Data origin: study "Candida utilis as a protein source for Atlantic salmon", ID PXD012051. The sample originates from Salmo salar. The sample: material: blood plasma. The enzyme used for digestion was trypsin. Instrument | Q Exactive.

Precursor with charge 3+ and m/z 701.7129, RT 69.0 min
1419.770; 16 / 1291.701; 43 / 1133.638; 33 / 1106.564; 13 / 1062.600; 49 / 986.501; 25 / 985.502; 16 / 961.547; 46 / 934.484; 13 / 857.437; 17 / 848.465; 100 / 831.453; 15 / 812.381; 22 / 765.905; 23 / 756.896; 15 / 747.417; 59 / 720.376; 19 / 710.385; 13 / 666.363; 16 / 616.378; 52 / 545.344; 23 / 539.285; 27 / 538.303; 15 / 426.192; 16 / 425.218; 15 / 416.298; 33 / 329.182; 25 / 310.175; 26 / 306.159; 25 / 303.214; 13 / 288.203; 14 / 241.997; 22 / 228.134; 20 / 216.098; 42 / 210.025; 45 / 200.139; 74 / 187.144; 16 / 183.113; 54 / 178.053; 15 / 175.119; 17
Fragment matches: [(200.139, "a2"), (216.098, "int. TN"), (228.134, "b2"), (303.214, "y2"), (329.182, "b3"), (416.298, "y3"), (425.218, "b4-H2O"), (538.303, "b5-H2O"), (539.285, "b5-NH3"), (545.344, "y4"), (616.378, "y5"), (666.363, "b6-H2O"), (710.385, "y13^2+"), (747.417, "y6"), (765.905, "y14-NH3^2+"), (848.465, "y7"), (961.547, "y8"), (1062.600, "y9"), (1133.638, "y10"), (1291.701, "y12"), (1419.770, "y13")]
What it could be: {"QVTNLQQGTATLTMAEIRK": "99%"}
Monoisotopic mass: 2102.1154 Da
Error: +0.7 ppm
Explained intensity: 64%
Backbone bonds with an ion: 13 of 18
From protein: Venom factor isoform X1 (LOC106592053, A0ABM3DZ83)
Residues: 332-350
Order not shown by the fragments: Q1-V2, N4-Q6, G8-T9, R18-K19